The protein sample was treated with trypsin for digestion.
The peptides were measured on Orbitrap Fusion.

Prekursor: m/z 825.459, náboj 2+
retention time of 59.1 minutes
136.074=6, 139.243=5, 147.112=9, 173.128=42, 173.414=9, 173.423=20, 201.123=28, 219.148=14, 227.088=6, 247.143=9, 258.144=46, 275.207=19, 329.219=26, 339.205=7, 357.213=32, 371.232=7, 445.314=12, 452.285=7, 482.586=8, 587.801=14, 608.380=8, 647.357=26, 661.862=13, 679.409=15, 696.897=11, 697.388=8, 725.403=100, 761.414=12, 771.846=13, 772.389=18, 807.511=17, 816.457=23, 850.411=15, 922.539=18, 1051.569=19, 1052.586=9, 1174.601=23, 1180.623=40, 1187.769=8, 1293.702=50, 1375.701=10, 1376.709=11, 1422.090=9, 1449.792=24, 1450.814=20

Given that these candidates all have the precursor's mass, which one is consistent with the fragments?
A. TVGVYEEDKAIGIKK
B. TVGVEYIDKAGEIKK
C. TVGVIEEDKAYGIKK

Answer: C
The b and y ion matches total 12 for A, 11 for B and 18 for C.

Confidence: 99%
Peak assignments:
136.074	Y immonium
147.112	y1
173.128	a2
201.123	b2
258.144	b3
275.207	y2
329.219	a4
339.205	b4-H2O
357.213	b4
445.314	y4
452.285	b5-H2O
608.380	y5
647.357	y11++
679.409	y6
696.897	y12++
725.403	y13++
807.511	y7
816.457	p-H2O++
922.539	y8
1051.569	y9
1180.623	y10
1293.702	y11
1375.701	b13
1376.709	b13 isotope
1449.792	y13